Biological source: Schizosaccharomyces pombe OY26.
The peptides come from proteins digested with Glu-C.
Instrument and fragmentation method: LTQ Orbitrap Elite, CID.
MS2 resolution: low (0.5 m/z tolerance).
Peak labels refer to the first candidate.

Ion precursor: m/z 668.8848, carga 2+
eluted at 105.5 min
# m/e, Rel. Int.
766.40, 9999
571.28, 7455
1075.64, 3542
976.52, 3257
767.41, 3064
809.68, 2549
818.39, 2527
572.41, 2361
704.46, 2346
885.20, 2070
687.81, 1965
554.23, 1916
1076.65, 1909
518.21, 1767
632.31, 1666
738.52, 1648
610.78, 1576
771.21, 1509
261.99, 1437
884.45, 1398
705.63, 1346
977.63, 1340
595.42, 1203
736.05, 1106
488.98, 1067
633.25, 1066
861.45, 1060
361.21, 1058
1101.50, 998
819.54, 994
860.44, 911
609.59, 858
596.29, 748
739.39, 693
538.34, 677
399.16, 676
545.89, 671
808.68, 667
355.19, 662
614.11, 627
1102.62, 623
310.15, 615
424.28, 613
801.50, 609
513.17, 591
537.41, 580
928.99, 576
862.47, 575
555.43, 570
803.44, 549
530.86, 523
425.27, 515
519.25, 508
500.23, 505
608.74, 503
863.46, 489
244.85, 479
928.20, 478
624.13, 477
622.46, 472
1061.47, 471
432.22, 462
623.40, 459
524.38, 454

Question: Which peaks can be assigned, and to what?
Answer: y2 = 261.99, y3 = 361.21, b9^2+ = 488.98, y5-17 = 554.23, y5-17 M+1 = 555.43, y5 = 571.28, y5 M+1 = 572.41, b11^2+ = 595.42, b7 = 766.40, b7 M+1 = 767.41, b8 = 863.46, b9 = 976.52, b9 M+1 = 977.63, b10 = 1075.64, b10 M+1 = 1076.65

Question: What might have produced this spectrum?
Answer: LLHFGVVPIVNE
Certainty: 0.99
Competing matches: n/a

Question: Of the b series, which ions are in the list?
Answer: b7, b8, b9, b10 and b11.

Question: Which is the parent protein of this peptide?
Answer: Probable glutamate 5-kinase (SPAC17H9.13c, O13810), residues 132 to 143.

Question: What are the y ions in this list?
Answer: y2, y3 and y5.